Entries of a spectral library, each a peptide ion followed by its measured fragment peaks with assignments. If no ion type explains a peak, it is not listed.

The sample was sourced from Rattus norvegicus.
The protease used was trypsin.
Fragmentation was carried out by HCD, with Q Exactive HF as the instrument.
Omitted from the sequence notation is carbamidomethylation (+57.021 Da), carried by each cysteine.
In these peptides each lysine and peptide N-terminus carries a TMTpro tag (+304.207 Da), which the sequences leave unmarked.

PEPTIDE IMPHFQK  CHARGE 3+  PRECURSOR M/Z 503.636
120.081 14 F immonium
207.124 7 internal PH-CO
235.119 10 internal PH
305.215 32 whole tag
390.304 25 a1
392.229 4 b4++
418.299 100 b1
451.320 34 y1
549.340 43 b2
562.354 6 y2-NH3
579.379 6 y2
726.448 5 y3
Certainty: 0.99

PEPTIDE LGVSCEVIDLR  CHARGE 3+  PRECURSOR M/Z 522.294
158.093 11 y1-NH3
175.119 35 y1
201.124 10 internal EV-CO
229.118 7 internal EV
248.070 6 internal SC
271.176 11 y2-NH3
272.070 9 internal CE-H2O
288.203 100 y2
290.081 5 internal CE
305.214 30 whole tag
390.303 10 a1
403.230 8 y3
418.298 29 b1
475.320 72 b2
516.314 15 y4
546.394 13 a3
574.388 26 b3
615.382 19 y5
643.409 6 b4-H2O
661.420 8 b4
726.413 6 y6-H2O
744.425 10 y6
Certainty: 0.99